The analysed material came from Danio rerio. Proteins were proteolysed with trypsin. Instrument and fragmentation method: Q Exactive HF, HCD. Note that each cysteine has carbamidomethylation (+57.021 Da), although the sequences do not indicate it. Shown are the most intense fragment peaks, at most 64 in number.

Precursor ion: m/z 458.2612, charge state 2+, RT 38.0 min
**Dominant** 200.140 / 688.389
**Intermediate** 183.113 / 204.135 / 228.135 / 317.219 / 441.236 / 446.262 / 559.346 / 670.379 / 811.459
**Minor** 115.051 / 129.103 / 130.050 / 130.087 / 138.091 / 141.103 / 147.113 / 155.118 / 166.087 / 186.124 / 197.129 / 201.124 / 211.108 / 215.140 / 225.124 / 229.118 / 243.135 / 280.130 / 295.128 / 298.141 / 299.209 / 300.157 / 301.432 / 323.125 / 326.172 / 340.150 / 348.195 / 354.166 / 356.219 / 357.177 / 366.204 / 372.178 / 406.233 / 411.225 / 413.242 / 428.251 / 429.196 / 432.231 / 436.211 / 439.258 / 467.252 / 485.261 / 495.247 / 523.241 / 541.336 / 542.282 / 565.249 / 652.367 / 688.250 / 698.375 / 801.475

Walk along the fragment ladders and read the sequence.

With m/z 458.2612 and charge 2+, the precursor has a neutral mass of 914.508 Da.

y ladder, starting at 19.018 for water plus a proton, read from the C-terminus:
y1 147.113: +128.095 = K
y2 204.135: +57.022 = G
y3 317.219: +113.084 = L/I
y4 446.262: +129.043 = E
y5 559.346: +113.084 = L/I
y6 688.389: +129.043 = E
y7 801.475: +113.086 = L/I
Delta (MH+ - last y): 114.04 = N

b ions, from the N-terminus, starting at a proton (1.007):
b2 228.135: +227.128 = tentatively A + R, or L/I + N, or Q + V, order unknown
b3 357.177: +129.042 = E

Answer: the peptide is NLELELGK, with calculated mass 914.507 Da. The ladders do not distinguish L from I.

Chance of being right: 99%
Peaks accounted for:
a2	200.14
y6	688.39
y5	559.35
y3	317.22
y2	204.14
y6-H2O	670.38
b2	228.14
y4	446.26
internal LE	243.14
internal ELE	372.18
y4-H2O	428.25
y1-H2O	129.10
y1	147.11
b2-NH3	211.11
b3	357.18
y7	801.48
internal LE-CO	215.14
internal ELE-H2O	354.17
y2-H2O	186.12
internal LE-H2O	225.12
y1-NH3	130.09
b3-NH3	340.15
internal ELG	300.16
internal LELE	485.26
internal LEL	356.22
y5-H2O	541.34
y3-H2O	299.21
internal LELG	413.24